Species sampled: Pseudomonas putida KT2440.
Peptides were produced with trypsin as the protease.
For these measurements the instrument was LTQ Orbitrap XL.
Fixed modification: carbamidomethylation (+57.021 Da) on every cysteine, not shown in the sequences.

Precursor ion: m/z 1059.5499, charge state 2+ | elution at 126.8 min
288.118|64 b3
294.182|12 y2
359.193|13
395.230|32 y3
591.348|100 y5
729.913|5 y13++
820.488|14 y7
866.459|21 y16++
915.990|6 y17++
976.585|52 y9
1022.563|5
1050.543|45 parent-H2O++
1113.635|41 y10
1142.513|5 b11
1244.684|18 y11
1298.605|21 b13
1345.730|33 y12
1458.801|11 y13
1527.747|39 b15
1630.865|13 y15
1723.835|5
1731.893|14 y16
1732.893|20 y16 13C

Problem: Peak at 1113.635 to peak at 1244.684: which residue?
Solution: Subtraction gives 131.049, which matches the residue mass of methionine (M) (131.040).

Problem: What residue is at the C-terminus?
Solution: That is lysine (K).

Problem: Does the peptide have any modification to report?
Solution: Nope.

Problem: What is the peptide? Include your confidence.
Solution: TADVTGDLTMHGVTKPVTFK 99%

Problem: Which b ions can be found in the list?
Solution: b3, b11, b13 and b15.

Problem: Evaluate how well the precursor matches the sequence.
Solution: Referenced to the computed m/z of 1059.5486, the error is +1.2 ppm.